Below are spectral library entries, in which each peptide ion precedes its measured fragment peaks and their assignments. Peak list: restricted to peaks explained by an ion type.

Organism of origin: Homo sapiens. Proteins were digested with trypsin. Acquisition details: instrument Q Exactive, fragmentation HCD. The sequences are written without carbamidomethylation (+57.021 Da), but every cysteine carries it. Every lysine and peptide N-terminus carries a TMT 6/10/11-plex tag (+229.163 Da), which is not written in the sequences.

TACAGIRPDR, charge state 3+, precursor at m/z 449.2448
133.043 22 imm C(cam)
158.092 12 y1-NH3
175.119 96 y1
230.170 100 tag ion
232.075 5 internal-AC
273.119 5 y2-NH3
290.146 5 y2
331.218 20 b1
369.188 9 y3-H2O
370.172 16 y3-NH3
387.198 41 y3
392.724 4 y7++
402.255 28 b2
480.266 9 b7++
508.261 12 y9++
526.273 12 y4-NH3
534.290 11 a3
562.286 43 b3
586.308 15 b9++
633.324 19 b4
639.357 11 y5-NH3
690.345 41 b5
696.379 27 y6-NH3
767.416 20 y7-NH3
927.451 4 y8-NH3
998.480 6 y9-NH3
Confidence: 0.99